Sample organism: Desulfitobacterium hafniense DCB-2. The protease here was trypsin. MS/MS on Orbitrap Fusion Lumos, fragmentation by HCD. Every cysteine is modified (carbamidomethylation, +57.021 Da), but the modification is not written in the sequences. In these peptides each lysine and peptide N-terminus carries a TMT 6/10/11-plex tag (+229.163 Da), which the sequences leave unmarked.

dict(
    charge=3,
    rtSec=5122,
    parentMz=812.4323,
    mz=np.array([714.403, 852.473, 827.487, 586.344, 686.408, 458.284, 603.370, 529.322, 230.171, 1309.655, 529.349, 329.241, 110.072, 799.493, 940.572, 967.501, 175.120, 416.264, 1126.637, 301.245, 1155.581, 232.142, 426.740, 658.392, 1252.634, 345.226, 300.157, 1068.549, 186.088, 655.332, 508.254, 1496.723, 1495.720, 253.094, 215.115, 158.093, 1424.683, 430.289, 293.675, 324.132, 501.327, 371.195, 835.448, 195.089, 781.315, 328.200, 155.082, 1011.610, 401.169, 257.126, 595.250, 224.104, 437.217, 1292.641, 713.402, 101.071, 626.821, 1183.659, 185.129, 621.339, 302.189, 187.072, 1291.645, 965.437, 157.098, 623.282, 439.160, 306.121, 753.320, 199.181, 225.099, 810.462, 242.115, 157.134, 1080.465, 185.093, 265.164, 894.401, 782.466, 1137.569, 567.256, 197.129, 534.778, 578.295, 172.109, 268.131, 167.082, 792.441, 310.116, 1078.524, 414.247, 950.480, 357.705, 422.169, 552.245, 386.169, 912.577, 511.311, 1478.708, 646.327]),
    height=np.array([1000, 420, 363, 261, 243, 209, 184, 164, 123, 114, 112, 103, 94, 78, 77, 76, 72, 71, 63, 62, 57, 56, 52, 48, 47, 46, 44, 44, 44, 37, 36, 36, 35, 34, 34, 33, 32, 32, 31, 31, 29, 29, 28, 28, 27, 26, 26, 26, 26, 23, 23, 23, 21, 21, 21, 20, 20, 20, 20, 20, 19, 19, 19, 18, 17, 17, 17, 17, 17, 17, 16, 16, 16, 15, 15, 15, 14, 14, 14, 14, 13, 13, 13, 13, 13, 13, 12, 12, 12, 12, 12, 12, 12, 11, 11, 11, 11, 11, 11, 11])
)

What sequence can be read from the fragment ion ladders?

Taking the precursor at m/z 812.4323 with its charge of 3+, we get a neutral mass of 2434.275 Da.

From a start of water plus a proton (19.018), the y ions read from the C-terminal end:
y1 175.120: +156.102 = R
y2 232.142: +57.022 = G
y3 345.226: +113.084 = L/I
y4 416.264: +71.038 = A
y5 529.349: +113.085 = L/I
y6 658.392: +129.043 = E
y8 852.473: +194.081 = maybe G + H; order not shown
y9 967.501: +115.028 = D
y10 1068.549: +101.048 = T
y11 1155.581: +87.032 = S
y12 1252.634: +97.053 = P
y13 1309.655: +57.021 = G
y14 1424.683: +115.028 = D
y15 1495.720: +71.037 = A
Remaining mass between the last y ion and MH+: 939.56 = a gap (residues unknown)

b-ion series, N-terminus onward, starting at 1.007 (a proton):
b1 329.241: +328.234 = V with the terminal +229.16
b2 458.284: +129.043 = E
b3 529.322: +71.038 = A
b4 586.344: +57.022 = G
b5 714.403: +128.059 = Q
b6 827.487: +113.084 = L/I
b7 940.572: +113.085 = L/I
b8 1011.610: +71.038 = A
b9 1126.637: +115.027 = D
b10 1183.659: +57.022 = G

Putting the steps together: VEAGQLLADGPSTD[gap 194.081]ELALGR. This is not a full sequence. Mass does not tell L from I, so L stands for either.

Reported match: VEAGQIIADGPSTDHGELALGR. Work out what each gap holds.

194.081: HG, 194.080 by calculation
The whole peptide comes to 2434.266 Da, against 2434.275 measured.

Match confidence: 0.99
Fragment matches: 175.12 y1, 232.14 y2, 345.23 y3, 416.26 y4, 529.35 y5, 658.39 y6, 852.47 y8, 426.74 y8²⁺, 967.50 y9, 1068.55 y10, 534.78 y10²⁺, 1155.58 y11, 578.30 y11²⁺, 1252.63 y12, 626.82 y12²⁺, 1309.66 y13, 655.33 y13²⁺, 1424.68 y14, 1495.72 y15, 329.24 b1, 458.28 b2, 529.32 b3, 586.34 b4, 714.40 b5, 827.49 b6, 940.57 b7, 1011.61 b8, 1126.64 b9, 1183.66 b10, 158.09 y1-NH3, 215.12 y2-NH3, 328.20 y3-NH3, 835.45 y8-NH3, 950.48 y9-NH3, 1137.57 y11-H2O, 1291.65 y13-H2O, 1292.64 y13-NH3, 646.33 y13-H2O²⁺, 1478.71 y15-NH3, 511.31 b3-H2O, 810.46 b6-NH3, 301.25 a1, 430.29 a2, 501.33 a3, 686.41 a5, 799.49 a6, 912.58 a7, 155.08 internal GP, 157.10 internal PS-CO, 157.13 internal IA-CO, 167.08 internal PS-H2O, 185.09 internal PS, 185.13 internal IA, 186.09 internal GQ, 187.07 internal AD, 195.09 internal HG, 224.10 internal GPS-H2O, 225.10 internal DH-CO, 242.12 internal GPS, 253.09 internal DH, 257.13 internal AGQ, 300.16 internal IAD, 306.12 internal HGE-H2O, 310.12 internal DHG, 324.13 internal HGE, 371.20 internal GELA, 386.17 internal EAGQ, 401.17 internal PSTD, 437.22 internal HGEL, 439.16 internal DHGE, 595.25 internal PSTDHG, 101.07 imm Q, 110.07 imm H, 230.17 intact tag, 1496.72 y15 M+1